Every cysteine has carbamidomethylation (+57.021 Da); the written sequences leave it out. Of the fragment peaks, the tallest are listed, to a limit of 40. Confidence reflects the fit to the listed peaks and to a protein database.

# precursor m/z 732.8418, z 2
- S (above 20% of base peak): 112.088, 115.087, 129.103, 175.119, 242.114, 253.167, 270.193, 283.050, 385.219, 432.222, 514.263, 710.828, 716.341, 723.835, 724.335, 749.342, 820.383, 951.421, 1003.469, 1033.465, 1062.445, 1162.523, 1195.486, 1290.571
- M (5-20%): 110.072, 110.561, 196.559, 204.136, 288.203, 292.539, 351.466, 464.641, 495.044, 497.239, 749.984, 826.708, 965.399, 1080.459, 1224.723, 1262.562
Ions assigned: 175.119 is y1 +R | 432.222 is y3 +QE | 749.342 is y6 +STE | 820.383 is y7 +A | 951.421 is y8 +M | 1080.459 is y9 +E | 1195.486 is y10 +D | 270.193 is b2 +IR | 385.219 is b3 +D | 514.263 is b4 +E | 716.341 is b6 +MA | 1033.465 is b9 +STE | 1290.571 is b11 +QE | 1062.445 is y9-H2O | 253.167 is b2-NH3 | 497.239 is b4-NH3 | 1262.562 is a11 | 723.835 is p-H2O++ | 724.335 is p-NH3++ | 112.088 is R-NH3 immonium
First choice: IRDEMASTEQER
Probability correct: 99%
Mods: none | Mass error: +1.1 ppm | Intensity explained: 65% | Cleavages seen: 7 of 11 | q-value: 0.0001 | Protein match: Sarcoplasmic/endoplasmic reticulum calcium ATPase 2 (ATP2A2, A0A671UJP1) | Organism: Sparus aurata

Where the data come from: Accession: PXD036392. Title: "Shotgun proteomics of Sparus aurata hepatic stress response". The sample under study is from Sparus aurata. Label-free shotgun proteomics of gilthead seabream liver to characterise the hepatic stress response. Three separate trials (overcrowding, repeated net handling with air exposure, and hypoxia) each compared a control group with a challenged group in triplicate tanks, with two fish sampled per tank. The sample: material: liver; trial: net handling; time: 45 days. Digested with trypsin. Mass spectrometer: Q Exactive.